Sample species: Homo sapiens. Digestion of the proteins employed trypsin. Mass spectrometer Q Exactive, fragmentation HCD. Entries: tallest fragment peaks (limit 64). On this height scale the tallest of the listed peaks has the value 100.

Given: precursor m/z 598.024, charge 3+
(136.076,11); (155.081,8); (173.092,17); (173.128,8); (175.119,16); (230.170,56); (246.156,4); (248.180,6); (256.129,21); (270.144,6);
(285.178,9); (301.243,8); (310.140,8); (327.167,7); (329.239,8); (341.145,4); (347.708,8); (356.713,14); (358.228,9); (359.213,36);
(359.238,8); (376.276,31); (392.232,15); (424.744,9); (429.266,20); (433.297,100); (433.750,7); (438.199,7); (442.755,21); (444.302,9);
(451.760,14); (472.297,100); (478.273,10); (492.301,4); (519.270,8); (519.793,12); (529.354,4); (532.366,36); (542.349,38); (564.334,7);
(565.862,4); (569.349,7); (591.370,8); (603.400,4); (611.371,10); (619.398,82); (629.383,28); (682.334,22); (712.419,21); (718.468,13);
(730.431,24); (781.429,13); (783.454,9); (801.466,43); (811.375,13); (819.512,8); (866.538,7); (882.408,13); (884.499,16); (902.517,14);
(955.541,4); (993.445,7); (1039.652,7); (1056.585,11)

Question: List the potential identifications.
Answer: (tmt)-QALSTATATVSVGK(tmt) (confidence 99%)

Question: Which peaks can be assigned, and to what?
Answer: int(TA-18) at 155.081; int(TA) at 173.092; cleaved tag at 230.170; b1 at 358.228; y1 at 376.276; b2 at 429.266; y2 at 433.297; y3 at 532.366; b3 at 542.349; b4-18 at 611.371; y4 at 619.398; b4 at 629.383; b5-18 at 712.419; y5 at 718.468; b5 at 730.431; b6-18 at 783.454; b6 at 801.466; y6 at 819.512; b7-18 at 884.499; b7 at 902.517; b8-18 at 955.541; b9-18 at 1056.585
Further peaks fit a co-eluting peptide: (tmt)-ELPPDQAEYC(cam)IAR, 3+, precursor 597.64. Ions: y1 at 175.119; y2 at 246.156; y3 at 359.238; b2 at 472.297; y4 at 519.270; b3 at 569.349; y5 at 682.334; b5 at 781.429; y6 at 811.375; y7 at 882.408